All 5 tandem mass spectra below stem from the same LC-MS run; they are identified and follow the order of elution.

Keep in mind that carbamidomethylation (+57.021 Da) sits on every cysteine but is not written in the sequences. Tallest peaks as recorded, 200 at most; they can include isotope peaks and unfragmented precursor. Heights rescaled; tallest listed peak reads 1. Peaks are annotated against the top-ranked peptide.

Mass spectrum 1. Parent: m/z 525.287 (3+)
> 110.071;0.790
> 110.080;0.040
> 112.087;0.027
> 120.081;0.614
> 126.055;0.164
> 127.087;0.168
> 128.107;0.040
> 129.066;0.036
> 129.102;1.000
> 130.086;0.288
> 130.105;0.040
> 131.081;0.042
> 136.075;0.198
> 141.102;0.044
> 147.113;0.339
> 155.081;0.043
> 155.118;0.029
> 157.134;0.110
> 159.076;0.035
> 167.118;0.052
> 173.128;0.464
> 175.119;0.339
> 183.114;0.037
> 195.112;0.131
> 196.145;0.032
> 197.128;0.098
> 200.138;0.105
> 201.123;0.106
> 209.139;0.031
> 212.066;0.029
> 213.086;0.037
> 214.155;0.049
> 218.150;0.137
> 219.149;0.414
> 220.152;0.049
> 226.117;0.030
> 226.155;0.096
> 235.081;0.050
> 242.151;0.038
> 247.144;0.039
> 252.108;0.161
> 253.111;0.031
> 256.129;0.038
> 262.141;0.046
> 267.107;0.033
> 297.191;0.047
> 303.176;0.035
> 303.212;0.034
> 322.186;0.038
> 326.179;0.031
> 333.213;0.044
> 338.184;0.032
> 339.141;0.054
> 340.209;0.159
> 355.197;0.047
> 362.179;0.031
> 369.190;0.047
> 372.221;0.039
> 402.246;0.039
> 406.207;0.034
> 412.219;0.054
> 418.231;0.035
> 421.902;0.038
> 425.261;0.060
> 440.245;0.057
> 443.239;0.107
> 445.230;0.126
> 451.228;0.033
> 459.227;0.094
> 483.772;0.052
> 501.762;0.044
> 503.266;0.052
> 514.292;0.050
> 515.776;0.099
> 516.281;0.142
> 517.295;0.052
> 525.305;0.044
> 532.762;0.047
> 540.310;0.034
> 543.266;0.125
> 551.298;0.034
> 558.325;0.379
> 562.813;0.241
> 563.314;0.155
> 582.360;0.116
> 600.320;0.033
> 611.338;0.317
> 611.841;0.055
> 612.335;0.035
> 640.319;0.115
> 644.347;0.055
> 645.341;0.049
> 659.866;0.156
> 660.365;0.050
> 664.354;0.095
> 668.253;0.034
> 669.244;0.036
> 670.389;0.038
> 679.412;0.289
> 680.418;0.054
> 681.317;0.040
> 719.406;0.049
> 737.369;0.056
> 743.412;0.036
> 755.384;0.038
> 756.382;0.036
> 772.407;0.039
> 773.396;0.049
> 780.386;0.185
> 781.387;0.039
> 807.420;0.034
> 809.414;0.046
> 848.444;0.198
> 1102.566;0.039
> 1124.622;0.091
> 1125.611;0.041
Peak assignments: 147.113 y1 +K, 218.150 y2 +A, 582.360 y6, 679.412 y7 +P, 340.209 y7^2, 514.292 y10^2 +PNH, 1124.622 y11 +P, 562.813 y11^2, 611.338 y12^2 +P, 659.866 y13^2 +P, 440.245 y13^3, 159.076 b2 +TG, 256.129 b3 +P, 129.102 y1-H2O, 130.086 y1-NH3, 200.138 y2-H2O, 201.123 y2-NH3, 131.081 a2, 242.151 internal-AVA, 406.207 internal-PPPN, 543.266 internal-PPPNH, 640.319 internal-PPPPNH, 110.071 immonium H, 130.105 y1-H2O isotope, 563.314 y11^2 isotope, 611.841 y12^2 isotope, 660.365 y13^2 isotope, 680.418 y7 isotope
Possible sequences: {"TGPPPPPNHPPPAVAK": "secure, 99%"}
Modifications: none | Explained intensity: 41%
Probable second peptide in the scan: NHSMESLQQNVQR/3 at m/z 524.25, with 175.119 y1, 252.108 b2, 303.176 y2, 339.141 b3, 402.246 y3, 644.347 y5, 772.407 y6

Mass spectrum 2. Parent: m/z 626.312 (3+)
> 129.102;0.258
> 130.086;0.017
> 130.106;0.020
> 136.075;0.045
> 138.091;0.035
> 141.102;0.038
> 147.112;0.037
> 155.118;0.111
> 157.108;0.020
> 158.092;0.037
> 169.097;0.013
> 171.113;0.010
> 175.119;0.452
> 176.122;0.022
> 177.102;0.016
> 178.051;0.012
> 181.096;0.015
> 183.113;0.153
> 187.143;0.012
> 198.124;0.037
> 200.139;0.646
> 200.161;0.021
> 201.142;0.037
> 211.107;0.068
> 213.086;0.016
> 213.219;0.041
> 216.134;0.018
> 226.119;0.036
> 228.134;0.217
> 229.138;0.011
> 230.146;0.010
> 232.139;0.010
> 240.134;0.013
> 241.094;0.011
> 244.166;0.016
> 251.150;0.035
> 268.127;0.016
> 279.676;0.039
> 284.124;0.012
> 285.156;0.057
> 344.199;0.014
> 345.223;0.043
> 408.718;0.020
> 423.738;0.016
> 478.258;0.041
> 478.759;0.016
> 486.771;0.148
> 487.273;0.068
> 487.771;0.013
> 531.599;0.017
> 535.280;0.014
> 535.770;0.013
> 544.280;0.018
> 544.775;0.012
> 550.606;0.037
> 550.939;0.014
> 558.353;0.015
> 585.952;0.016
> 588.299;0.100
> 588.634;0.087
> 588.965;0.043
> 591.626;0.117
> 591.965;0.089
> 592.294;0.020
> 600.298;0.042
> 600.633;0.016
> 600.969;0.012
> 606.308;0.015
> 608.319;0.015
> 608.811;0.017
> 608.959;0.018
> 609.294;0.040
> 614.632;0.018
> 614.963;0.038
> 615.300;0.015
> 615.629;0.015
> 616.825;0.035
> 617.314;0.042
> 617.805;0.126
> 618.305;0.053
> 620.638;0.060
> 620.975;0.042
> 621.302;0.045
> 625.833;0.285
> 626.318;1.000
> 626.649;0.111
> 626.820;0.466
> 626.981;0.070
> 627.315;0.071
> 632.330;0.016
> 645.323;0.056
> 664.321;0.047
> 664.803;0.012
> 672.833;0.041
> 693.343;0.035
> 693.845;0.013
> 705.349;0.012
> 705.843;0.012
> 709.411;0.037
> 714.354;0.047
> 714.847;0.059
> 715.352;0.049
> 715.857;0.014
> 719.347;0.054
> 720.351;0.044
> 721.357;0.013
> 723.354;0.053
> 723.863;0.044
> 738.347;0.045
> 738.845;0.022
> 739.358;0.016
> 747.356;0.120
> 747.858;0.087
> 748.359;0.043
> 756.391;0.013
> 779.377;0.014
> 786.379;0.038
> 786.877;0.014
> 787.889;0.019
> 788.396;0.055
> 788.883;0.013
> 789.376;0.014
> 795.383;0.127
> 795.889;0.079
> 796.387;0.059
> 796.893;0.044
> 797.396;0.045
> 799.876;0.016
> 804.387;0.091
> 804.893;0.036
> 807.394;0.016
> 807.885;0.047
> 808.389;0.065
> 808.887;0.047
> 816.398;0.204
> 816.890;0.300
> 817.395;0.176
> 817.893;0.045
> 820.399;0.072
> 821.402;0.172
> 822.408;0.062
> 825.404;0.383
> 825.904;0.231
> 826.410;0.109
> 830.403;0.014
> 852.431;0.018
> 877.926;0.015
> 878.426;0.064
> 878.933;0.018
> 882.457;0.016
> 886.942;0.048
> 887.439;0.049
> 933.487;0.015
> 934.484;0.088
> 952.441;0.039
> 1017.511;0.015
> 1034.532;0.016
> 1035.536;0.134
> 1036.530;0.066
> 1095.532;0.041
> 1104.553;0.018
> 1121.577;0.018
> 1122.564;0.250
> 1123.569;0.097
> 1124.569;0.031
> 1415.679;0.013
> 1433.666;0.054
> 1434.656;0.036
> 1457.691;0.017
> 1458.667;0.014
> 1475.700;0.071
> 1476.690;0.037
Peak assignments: 175.119 y1 +R, 558.353 y4 +NIR, 279.676 y4^2, 344.199 y5^2 +E, 408.718 y6^2 +E, 486.771 y7^2 +R, 544.280 y8^2 +D, 608.811 y9^2 +E, 672.833 y10^2 +Q, 723.354 y11^2 +T, 531.599 y12^3 +F, 825.404 y13^2 +G, 550.606 y13^3, 588.299 y14^3 +L, 228.134 b2 +NL, 285.156 b3 +G, 157.108 y1-H2O, 158.092 y1-NH3, 478.258 y7-NH3^2, 535.280 y8-H2O^2, 535.770 y8-NH3^2, 600.298 y9-NH3^2, 664.321 y10-NH3^2, 714.354 y11-H2O^2, 714.847 y11-NH3^2, 787.889 y12-H2O^2, 816.398 y13-H2O^2, 816.890 y13-NH3^2, 211.107 b2-NH3, 268.127 b3-NH3, 200.139 a2, 620.638 precursor-NH3^3, 171.113 internal-LG, 176.122 y1 isotope, 201.142 a2 isotope, 229.138 b2 isotope, 478.759 y7-NH3^2 isotope, 487.273 y7^2 isotope, 487.771 y7^2 2nd isotope, 550.939 y13^3 isotope, 588.634 y14^3 isotope, 588.965 y14^3 2nd isotope, 620.975 precursor-NH3^3 isotope, 715.352 y11-NH3^2 isotope, 715.857 y11-NH3^2 2nd isotope, 817.395 y13-NH3^2 isotope, 817.893 y13-NH3^2 2nd isotope, 825.904 y13^2 isotope, 826.410 y13^2 2nd isotope
Possible sequences: {"NLGFTQEDREENIRR": "secure, 99%"}
Modifications: none | Explained intensity: 38%
Probable second peptide in the scan: KSTITNMEIGR/2 at m/z 625.33, with 216.134 b2, 232.139 y2, 345.223 y3, 719.347 y6, 820.399 y7, 933.487 y8, 1034.532 y9

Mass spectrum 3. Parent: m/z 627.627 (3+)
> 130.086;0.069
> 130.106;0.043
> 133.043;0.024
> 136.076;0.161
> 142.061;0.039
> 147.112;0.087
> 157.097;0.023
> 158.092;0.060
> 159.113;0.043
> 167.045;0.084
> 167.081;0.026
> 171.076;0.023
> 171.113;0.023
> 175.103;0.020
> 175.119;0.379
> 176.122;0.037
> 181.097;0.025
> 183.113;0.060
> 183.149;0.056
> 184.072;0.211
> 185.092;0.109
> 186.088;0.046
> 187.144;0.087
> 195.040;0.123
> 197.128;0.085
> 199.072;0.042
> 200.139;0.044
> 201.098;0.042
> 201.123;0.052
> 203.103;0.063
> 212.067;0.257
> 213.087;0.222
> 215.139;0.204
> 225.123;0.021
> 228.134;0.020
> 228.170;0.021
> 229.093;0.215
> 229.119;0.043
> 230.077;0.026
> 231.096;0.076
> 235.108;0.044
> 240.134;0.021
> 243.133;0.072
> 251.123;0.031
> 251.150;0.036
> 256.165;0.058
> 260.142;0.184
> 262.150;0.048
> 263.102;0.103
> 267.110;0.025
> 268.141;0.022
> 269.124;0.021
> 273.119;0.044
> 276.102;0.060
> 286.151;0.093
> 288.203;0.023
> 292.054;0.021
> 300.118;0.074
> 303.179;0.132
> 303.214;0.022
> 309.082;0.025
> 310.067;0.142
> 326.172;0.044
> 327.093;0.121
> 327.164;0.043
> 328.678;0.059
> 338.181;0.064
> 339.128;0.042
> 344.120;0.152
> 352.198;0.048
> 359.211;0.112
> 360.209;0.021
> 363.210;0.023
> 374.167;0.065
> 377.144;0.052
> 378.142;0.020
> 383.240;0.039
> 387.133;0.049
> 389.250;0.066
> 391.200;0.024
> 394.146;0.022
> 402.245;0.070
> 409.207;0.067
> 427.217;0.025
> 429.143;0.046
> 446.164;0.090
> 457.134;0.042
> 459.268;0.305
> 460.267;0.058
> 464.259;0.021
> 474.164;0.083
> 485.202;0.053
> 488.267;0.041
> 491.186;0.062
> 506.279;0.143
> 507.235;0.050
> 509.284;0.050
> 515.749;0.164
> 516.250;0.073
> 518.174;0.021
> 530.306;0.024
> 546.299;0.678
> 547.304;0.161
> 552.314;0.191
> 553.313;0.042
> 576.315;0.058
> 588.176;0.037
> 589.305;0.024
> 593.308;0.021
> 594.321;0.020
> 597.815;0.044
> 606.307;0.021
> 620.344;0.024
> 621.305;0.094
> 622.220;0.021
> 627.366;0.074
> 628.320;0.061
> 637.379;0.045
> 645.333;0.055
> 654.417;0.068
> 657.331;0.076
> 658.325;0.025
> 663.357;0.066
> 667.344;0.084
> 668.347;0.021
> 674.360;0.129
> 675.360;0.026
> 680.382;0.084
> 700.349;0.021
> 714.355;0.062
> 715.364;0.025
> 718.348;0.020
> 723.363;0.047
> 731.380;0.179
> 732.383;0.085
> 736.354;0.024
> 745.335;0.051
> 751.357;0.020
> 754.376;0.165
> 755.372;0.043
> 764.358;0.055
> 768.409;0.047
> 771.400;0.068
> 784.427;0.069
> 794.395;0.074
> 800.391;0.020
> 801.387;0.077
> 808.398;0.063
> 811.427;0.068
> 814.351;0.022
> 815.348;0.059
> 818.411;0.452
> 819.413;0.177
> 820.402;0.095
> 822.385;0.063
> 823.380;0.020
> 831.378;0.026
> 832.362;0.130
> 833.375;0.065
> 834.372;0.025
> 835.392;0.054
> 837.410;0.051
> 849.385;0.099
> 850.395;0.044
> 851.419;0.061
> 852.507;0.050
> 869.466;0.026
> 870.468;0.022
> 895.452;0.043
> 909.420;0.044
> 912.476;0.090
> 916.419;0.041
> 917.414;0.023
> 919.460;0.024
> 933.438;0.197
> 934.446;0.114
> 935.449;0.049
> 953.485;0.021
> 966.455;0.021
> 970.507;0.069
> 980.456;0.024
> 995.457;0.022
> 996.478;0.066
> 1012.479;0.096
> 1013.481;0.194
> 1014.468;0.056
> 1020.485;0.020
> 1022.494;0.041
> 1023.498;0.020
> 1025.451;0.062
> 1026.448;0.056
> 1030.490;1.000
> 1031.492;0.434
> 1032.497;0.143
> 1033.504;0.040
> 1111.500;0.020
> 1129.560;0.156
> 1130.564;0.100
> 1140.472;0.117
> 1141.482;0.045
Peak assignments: 175.119 y1 +R, 288.203 y2 +I, 389.250 y3 +T, 552.314 y4 +Y, 667.344 y5 +D, 754.376 y6 +S, 215.139 b2 +IT, 594.321 b5 +LHE, 723.363 b6 +E, 851.419 b7 +Q, 980.456 b8 +E, 158.092 y1-NH3, 736.354 y6-H2O, 837.410 y7-CH4SO, 966.455 y8-CH4SO, 197.128 b2-H2O, 576.315 b5-H2O, 187.144 a2, 136.076 immonium Y, 176.122 y1 isotope, 553.313 y4 isotope, 668.347 y5 isotope
Possible sequences: {"ITLHEEQEM(+15.99)SDYTIR": "probable, 90%"}
Modifications: oxidation on M9 | Explained intensity: 12%
Probable second peptide in the scan: IDGCYDFHVK/2 at m/z 627.28, with 147.112 y1, 229.119 b2, 383.240 y3, 530.306 y4, 645.333 y5, 808.398 y6, 1025.451 y8, 1140.472 y9

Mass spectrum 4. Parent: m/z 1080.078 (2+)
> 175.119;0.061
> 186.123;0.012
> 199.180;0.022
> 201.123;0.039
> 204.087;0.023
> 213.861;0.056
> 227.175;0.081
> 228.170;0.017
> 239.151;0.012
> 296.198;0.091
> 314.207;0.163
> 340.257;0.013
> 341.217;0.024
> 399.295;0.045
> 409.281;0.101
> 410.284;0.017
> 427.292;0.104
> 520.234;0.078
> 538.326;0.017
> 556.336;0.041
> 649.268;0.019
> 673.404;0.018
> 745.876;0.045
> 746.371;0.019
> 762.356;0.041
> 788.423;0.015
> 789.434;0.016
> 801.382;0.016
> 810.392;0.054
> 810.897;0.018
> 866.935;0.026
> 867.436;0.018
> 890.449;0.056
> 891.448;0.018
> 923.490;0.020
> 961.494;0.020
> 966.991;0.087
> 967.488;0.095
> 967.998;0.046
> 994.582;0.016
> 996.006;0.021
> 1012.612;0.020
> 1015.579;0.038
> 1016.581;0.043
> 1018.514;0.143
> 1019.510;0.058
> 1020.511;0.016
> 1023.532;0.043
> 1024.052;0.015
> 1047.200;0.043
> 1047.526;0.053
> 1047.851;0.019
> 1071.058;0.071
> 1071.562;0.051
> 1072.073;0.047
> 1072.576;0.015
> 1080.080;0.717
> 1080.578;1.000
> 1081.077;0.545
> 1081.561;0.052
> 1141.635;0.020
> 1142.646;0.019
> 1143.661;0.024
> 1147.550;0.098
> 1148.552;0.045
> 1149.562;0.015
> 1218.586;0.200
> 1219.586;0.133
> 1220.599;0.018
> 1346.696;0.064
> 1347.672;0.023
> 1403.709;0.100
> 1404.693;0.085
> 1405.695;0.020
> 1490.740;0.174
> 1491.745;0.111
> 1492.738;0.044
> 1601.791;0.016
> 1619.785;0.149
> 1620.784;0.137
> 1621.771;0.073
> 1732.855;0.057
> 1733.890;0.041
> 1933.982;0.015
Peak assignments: 175.119 y1 +R, 520.234 y5, 649.268 y6 +E, 762.356 y7 +L, 890.449 y8 +K, 961.494 y9 +A, 1018.514 y10 +G, 1147.550 y11 +E, 1218.586 y12 +A, 1346.696 y13 +K, 1403.709 y14 +G, 1490.740 y15 +S, 745.876 y15^2, 1619.785 y16 +E, 810.392 y16^2, 1732.855 y17 +I, 866.935 y17^2, 923.490 y18^2 +L, 966.991 y19^2 +S, 1023.532 y20^2 +L, 227.175 b2 +IL, 314.207 b3 +S, 427.292 b4 +L, 1012.612 b10, 1141.635 b11 +E, 1601.791 y16-H2O, 801.382 y16-H2O^2, 296.198 b3-H2O, 409.281 b4-H2O, 994.582 b10-H2O, 199.180 a2, 399.295 a4, 1071.058 precursor-H2O^2, 1080.080 precursor^2, 186.123 internal-GK, 201.123 internal-LS, 410.284 b4-H2O isotope, 746.371 y15^2 isotope, 810.897 y16^2 isotope, 867.436 y17^2 isotope, 891.448 y8 isotope, 967.488 y19^2 isotope, 967.998 y19^2 2nd isotope, 1019.510 y10 isotope, 1020.511 y10 2nd isotope, 1071.562 precursor-H2O^2 isotope, 1072.073 precursor-H2O^2 2nd isotope, 1072.576 precursor-H2O^2 3rd isotope, 1080.578 precursor^2 isotope, 1081.077 precursor^2 2nd isotope, 1142.646 b11 isotope, 1148.552 y11 isotope, 1149.562 y11 2nd isotope, 1219.586 y12 isotope, 1220.599 y12 2nd isotope, 1491.745 y15 isotope, 1492.738 y15 2nd isotope, 1620.784 y16 isotope
Possible sequences: {"ILSLIESGKAEGAKLECGGAR": "secure, 99%"}
Modifications: only the fixed ones | Explained intensity: 87%

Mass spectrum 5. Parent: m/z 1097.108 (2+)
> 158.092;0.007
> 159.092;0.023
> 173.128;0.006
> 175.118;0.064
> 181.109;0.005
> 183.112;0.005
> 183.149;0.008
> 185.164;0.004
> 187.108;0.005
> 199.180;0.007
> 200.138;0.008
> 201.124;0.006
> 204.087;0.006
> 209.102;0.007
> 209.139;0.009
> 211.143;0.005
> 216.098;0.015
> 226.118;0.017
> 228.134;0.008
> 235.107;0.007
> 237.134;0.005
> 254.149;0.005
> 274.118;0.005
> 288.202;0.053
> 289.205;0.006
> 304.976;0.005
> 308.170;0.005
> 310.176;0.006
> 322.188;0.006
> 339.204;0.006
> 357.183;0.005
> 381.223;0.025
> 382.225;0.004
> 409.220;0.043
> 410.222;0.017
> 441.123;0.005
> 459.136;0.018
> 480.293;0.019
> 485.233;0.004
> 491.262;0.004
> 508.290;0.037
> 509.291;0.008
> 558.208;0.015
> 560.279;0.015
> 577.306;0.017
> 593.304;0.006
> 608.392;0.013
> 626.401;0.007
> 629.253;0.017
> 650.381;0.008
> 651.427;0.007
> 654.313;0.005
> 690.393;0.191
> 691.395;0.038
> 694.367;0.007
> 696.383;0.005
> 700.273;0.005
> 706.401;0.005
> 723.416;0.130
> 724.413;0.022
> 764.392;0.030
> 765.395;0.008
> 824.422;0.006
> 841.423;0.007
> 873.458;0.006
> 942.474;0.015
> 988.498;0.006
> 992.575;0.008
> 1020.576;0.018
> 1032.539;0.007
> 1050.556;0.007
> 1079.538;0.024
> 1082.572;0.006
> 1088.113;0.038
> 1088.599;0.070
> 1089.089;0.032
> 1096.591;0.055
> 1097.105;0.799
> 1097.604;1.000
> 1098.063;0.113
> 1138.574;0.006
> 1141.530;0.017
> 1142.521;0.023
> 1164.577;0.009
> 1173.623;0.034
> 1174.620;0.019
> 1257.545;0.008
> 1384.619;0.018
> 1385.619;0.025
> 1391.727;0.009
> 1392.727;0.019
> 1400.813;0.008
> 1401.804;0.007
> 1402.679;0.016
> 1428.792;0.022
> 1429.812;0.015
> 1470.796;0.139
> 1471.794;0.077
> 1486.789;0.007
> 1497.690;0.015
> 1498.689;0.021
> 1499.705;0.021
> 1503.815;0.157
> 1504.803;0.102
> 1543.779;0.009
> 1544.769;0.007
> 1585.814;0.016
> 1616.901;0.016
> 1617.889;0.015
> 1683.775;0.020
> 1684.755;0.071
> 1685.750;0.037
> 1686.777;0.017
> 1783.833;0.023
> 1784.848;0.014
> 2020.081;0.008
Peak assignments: 175.118 y1 +R, 322.188 y2 +F, 409.220 y3 +S, 577.306 y5 +PA, 690.393 y6 +L, 1173.623 y11, 1470.796 y14 +PSL, 1585.814 y15 +D, 211.143 b2 +IP, 339.204 b3 +Q, 608.392 b5 +IR, 723.416 b6 +D, 1020.576 b9 +PSL, 1503.815 b14, 1616.901 b15 +L, 158.092 y1-NH3, 560.279 y5-NH3, 988.498 y9-NH3, 1486.789 b14-NH3, 183.149 a2, 1088.113 precursor-H2O^2, 1088.599 precursor-NH3^2, 1097.105 precursor^2, 173.128 internal-SL-CO, 183.112 internal-SL-H2O, 201.124 internal-SL, 226.118 internal-PQ, 235.107 internal-SF, 410.222 y3 isotope, 691.395 y6 isotope, 724.413 b6 isotope, 1097.604 precursor^2 isotope, 1174.620 y11 isotope, 1471.794 y14 isotope
Possible sequences: {"IPQIRDPSLPALSDLPASFR": "secure, 99%"}
Modifications: none | Explained intensity: 70%

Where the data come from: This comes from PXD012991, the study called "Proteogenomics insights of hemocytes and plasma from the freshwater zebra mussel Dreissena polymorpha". Organism(s): Dreissena polymorpha. Proteolytic enzyme: trypsin. MS instrument: Q Exactive.